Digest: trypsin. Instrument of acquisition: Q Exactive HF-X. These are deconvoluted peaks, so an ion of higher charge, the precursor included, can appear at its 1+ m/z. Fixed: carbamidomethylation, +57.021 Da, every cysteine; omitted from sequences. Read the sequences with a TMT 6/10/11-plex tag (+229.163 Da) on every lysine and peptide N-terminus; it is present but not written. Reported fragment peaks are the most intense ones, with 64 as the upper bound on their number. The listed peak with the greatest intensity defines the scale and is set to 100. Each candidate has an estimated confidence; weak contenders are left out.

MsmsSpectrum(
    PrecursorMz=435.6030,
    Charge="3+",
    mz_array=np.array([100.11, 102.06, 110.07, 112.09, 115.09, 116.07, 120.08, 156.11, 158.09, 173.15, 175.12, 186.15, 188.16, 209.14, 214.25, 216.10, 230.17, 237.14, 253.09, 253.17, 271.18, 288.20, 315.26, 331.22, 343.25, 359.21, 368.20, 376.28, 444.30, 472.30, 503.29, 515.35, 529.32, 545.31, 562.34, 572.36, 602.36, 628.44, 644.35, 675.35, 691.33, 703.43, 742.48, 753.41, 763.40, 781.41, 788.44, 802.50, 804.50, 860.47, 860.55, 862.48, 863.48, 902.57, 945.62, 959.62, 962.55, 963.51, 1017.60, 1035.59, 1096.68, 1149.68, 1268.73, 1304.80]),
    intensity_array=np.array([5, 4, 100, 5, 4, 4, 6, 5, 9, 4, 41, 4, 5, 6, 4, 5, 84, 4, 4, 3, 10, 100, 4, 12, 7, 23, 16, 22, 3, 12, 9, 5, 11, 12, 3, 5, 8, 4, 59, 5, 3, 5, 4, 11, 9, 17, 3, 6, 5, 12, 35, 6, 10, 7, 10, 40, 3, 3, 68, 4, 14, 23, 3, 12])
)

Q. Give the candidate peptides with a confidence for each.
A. LSDKDLR
Confidence: very likely, 95%

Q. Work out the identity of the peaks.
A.
  112.09 imm. R-NH3
  158.09 y1-NH3
  175.12 y1
  230.17 cleaved tag
  271.18 y2-NH3
  288.20 y2
  315.26 a1
  343.25 b1
  545.31 b3
  675.35 SDKD internal
  742.48 y4-H2O
  902.57 b4
  962.55 y6
  1017.60 b5
  1304.80 parent

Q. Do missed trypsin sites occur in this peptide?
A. Total missed: 1 (after K4).

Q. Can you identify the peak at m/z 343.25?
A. What appears at m/z 343.25 is b1, namely the first residue (L), charge 1+.

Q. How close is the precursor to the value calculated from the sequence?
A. With a calculated m/z of 435.6028, the error comes to +0.5 ppm.

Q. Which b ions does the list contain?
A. b1, b3, b4 and b5.